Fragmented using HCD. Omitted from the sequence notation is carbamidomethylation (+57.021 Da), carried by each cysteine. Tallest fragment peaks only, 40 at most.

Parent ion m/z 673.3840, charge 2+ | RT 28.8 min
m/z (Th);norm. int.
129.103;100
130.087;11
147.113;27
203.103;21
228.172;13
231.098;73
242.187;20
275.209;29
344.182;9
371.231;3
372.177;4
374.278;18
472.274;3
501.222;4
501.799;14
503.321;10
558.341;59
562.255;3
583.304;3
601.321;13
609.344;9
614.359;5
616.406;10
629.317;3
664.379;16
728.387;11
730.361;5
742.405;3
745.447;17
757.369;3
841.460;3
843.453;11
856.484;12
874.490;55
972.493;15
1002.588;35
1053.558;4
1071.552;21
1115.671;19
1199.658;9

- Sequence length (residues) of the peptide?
  A total of 11 residues.

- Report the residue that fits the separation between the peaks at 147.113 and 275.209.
  The spacing comes out at 128.096. That corresponds to lysine (K), residue mass 128.095.

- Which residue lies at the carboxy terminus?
  Lysine, written K.

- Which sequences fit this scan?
  TELKEEIEVKK
ID confidence: 99%

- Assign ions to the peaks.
  129.103 = y1-H2O, 231.098 = b2, 558.341 = y9^2, 874.490 = y7, 1002.588 = y8, 275.209 = y2, 147.113 = y1, 1071.552 = b9, 203.103 = a2, 242.187 = int(LK), 1115.671 = y9, 374.278 = y3, 745.447 = y6, 664.379 = p-H2O^2, 972.493 = b8, 501.799 = y8^2, 601.321 = b5, 228.172 = int(VK), 856.484 = y7-H2O, 130.087 = y1-NH3, 843.453 = b7, 616.406 = y5, 503.321 = y4, 1199.658 = b10, 344.182 = b3, 730.361 = b6, 1053.558 = b9-H2O, 501.222 = int(EEIE), 372.177 = int(EEI), 472.274 = b4, 371.231 = int(ELK)

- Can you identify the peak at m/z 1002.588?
  The ion y8 accounts for m/z 1002.588: the last 8 residues (KEEIEVKK), charge 1+.

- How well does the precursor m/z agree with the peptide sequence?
  The calculated value is m/z 673.3823, and the resulting error is +2.5 ppm.